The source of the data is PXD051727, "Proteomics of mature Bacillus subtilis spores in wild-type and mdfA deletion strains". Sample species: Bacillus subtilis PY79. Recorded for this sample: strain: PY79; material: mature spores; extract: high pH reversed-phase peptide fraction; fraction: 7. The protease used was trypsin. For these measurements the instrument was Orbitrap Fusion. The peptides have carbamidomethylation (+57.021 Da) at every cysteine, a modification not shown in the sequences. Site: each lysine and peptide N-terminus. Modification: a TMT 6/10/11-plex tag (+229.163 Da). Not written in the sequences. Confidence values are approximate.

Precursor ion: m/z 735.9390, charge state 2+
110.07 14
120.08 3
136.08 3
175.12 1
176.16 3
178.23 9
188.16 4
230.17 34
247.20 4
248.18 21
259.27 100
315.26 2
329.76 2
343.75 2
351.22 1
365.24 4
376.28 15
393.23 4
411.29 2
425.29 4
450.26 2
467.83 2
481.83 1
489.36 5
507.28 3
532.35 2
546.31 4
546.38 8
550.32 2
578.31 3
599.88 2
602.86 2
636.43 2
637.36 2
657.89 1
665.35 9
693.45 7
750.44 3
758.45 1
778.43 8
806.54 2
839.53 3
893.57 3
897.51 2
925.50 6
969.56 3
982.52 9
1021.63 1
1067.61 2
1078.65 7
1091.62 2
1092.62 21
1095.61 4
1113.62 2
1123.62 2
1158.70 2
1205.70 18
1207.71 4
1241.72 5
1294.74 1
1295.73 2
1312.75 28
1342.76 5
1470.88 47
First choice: YGGASLFGLK [99%]
PTMs: only the fixed ones; Molecular formula: C64[13C]8H113N13[15N]2O17; Monoisotopic mass: 1469.8648 Da; Explained intensity: 41%; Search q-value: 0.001; Specificity: one end was not made by the enzyme; Order not shown by the fragments: none
Identified fragments: 120.08 (imm. F); 136.08 (imm. Y); 230.17 (whole tag); 365.24 (a1); 376.28 (y1); 393.23 (b1); 450.26 (b2); 489.36 (y2); 507.28 (b3); 546.38 (y3); 550.32 (a4); 578.31 (b4); 637.36 (a5); 665.35 (b5); 693.45 (y4); 750.44 (a6); 778.43 (b6); 806.54 (y5); 893.57 (y6); 897.51 (a7); 925.50 (b7); 982.52 (b8); 1021.63 (y8); 1067.61 (a9); 1078.65 (y9); 1095.61 (b9); 1470.88 (prec)